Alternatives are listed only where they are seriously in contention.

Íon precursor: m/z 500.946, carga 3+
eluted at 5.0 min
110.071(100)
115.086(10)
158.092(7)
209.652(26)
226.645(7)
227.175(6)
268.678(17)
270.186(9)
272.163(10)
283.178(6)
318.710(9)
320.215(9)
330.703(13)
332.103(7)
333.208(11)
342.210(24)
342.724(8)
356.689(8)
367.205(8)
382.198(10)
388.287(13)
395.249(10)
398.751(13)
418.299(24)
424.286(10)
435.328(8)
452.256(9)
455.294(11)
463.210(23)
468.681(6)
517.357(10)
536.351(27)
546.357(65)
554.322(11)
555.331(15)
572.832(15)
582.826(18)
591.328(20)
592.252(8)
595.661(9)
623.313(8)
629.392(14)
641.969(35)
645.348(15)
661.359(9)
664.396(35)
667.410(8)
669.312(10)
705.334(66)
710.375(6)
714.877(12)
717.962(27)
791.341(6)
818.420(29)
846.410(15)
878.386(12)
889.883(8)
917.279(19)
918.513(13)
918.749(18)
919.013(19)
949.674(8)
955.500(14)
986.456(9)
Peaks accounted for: [(463.210, "y(4)"), (592.252, "y(5)"), (705.334, "y(6)"), (818.420, "y(7)"), (418.299, "b(1)"), (546.357, "b(2)"), (342.210, "b(3)^2"), (398.751, "b(4)^2"), (455.294, "b(5)^2"), (555.331, "b(7)^2"), (158.092, "y(1)-NH3"), (333.208, "b(3)-H2O^2"), (110.071, "imm. H")]
Assignment: [TMTpro]-LQHLLEAC[Carbamidomethyl]GR (0.99)
Formula: C58[13C]7H110N18[15N]2O18S
Calculated monoisotopic mass: 1499.8203 Da
Share of listed intensity explained: 38%
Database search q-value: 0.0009
Protein: Pyrroline-5-carboxylate reductase 3 (PYCR3, Q53H96)
Organism: Homo sapiens
Precursor neutral mass: 1499.816 Da

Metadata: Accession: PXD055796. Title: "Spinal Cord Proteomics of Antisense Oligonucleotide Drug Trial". The biological material was derived from Homo sapiens. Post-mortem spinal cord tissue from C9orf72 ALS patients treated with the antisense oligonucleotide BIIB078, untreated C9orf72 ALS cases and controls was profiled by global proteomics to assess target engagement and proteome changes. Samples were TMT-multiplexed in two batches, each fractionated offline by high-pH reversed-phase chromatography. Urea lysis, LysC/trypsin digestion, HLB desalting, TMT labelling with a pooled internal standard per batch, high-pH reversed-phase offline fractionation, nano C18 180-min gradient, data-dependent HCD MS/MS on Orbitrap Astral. Conditions of this sample: run type: fraction series; material: spinal cord tissue; extract: high-pH reversed-phase peptide fraction; fraction: 06. The peptides result from digestion with trypsin. Precursors were fragmented using HCD; instrument: Orbitrap Astral.